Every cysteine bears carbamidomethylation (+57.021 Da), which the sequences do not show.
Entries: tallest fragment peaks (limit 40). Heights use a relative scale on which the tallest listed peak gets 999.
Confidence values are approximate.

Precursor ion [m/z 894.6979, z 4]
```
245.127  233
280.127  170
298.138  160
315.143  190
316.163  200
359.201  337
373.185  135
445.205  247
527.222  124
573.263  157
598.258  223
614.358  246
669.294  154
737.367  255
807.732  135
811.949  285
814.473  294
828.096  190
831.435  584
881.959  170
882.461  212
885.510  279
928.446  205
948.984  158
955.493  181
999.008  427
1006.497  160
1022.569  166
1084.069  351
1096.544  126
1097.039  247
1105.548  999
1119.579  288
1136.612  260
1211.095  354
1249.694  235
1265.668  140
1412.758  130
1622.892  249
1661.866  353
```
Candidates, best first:
1) ETWQAALGALNPNPTDNCPLYLNHATVAALPSR 90%
Modifications: only the fixed ones
Monoisotopic mass: 3574.7627 Da
Error: -0.1 ppm
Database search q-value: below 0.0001
Source protein: Aminopeptidase like 1 (NPEPL1, A0A671YI76)
Organism: Sparus aurata
Observed mass: 3574.762 Da
Assigned peaks: internal-WQ = 315.14, y3 = 359.20, b4-H2O = 527.22, b5-H2O = 598.26, y6 = 614.36, b6-H2O = 669.29, y20 3+ = 737.37, y22 3+ = 807.73, y15 2+ = 811.95, y8 = 814.47, y9 = 885.51, b9 = 928.45, y17 2+ = 948.98, y18 2+ = 1006.50, y10 = 1022.57, y20-H2O 2+ = 1096.54, y20-NH3 2+ = 1097.04, y20 2+ = 1105.55, y11-NH3 = 1119.58, y11 = 1136.61, y22 2+ = 1211.10, y12 = 1249.69, y13 = 1412.76, y15 = 1622.89

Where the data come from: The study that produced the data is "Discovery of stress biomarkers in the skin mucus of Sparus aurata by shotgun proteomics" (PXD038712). Derived from Sparus aurata. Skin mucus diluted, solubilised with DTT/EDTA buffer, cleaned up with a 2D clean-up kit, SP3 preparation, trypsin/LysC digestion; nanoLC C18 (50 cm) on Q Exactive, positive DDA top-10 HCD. The sample: material: skin mucus; treatment: hypoxia. The protein sample was treated with trypsin for digestion. Data acquired on Q Exactive.